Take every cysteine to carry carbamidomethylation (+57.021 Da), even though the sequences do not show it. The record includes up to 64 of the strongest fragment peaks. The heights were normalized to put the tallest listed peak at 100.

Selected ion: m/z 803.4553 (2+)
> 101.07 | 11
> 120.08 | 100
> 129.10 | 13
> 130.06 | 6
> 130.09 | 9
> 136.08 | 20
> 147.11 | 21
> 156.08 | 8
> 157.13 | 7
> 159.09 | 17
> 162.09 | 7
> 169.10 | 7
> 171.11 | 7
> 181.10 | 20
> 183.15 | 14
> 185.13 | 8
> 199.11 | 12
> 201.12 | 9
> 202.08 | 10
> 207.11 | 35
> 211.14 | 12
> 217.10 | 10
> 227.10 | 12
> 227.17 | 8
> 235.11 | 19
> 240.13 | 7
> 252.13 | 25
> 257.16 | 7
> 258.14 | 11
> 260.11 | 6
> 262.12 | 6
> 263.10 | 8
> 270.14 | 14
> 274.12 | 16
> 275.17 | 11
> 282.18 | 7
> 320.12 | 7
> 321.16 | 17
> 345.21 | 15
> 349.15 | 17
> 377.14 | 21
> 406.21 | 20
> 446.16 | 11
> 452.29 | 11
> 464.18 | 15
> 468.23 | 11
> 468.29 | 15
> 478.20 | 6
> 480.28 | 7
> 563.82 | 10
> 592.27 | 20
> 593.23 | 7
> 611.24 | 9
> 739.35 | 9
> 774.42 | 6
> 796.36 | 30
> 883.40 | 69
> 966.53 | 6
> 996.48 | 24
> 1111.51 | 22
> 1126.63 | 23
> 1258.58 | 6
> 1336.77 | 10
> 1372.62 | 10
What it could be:
#1 PTAPLPAAIVACVPTK	probable, 85%
Calculated monoisotopic mass: 1604.8960 Da
Error: +0.0 ppm
Share of listed intensity explained: 21%
Cleavages seen: 6 of 15
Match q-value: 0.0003
Fragment matches: 252.13 = b3-H2O, 1126.63 = y11, 147.11 = y1, 181.10 = b2-H2O, 345.21 = y3, 270.14 = b3, 129.10 = y1-H2O, 199.11 = b2, 452.29 = a5, 563.82 = y11^2+, 1336.77 = y13, 130.09 = y1-NH3, 171.11 = a2, 480.28 = b5, 774.42 = y7

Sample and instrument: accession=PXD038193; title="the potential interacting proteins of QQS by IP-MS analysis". Derived from Arabidopsis thaliana. Recorded for this sample: material: anthers; time: flower stage 12-15; genotype: wild type; extract: anti-FLAG immunoprecipitation. The peptides result from digestion with trypsin. The measurements used LTQ as the mass spectrometer and HCD for fragmentation.